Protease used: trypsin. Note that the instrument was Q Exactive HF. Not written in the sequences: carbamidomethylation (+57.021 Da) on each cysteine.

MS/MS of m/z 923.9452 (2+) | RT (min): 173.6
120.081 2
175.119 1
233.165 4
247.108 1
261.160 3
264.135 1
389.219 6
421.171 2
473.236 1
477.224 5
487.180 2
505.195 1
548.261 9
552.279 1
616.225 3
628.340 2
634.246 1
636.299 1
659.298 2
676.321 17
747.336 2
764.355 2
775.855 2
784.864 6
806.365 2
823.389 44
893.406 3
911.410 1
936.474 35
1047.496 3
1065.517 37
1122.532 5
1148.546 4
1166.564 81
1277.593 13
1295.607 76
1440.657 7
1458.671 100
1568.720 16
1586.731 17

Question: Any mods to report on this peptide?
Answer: No modifications to list.

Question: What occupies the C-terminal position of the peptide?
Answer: Arginine, i.e. R.

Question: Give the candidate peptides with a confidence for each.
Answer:
  FLQYETELFQACAAR, 99%

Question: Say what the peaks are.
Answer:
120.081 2 imm(F)
175.119 1 y1
233.165 4 a2
247.108 1 ?
261.160 3 b2
264.135 1 ?
389.219 6 b3
421.171 2 QYE internal
473.236 1 ?
477.224 5 y4
487.180 2 ?
505.195 1 ?
548.261 9 y5
552.279 1 b4
616.225 3 ?
628.340 2 ?
634.246 1 ?
636.299 1 ?
659.298 2 y6-17
676.321 17 y6
747.336 2 ?
764.355 2 b6-18
775.855 2 ?
784.864 6 y13-18^2
806.365 2 y7-17
823.389 44 y7
893.406 3 b7-18
911.410 1 b7
936.474 35 y8
1047.496 3 y9-18
1065.517 37 y9
1122.532 5 ?
1148.546 4 y10-18
1166.564 81 y10
1277.593 13 y11-18
1295.607 76 y11
1440.657 7 y12-18
1458.671 100 y12
1568.720 16 y13-18
1586.731 17 y13

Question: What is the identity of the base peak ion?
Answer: m/z: 1458.671 | Ion: y12 | Description: the last 12 residues (YETELFQACAAR), charge 1+

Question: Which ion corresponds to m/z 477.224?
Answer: It is y4 at m/z 477.224: the last 4 residues (CAAR), charge 1+.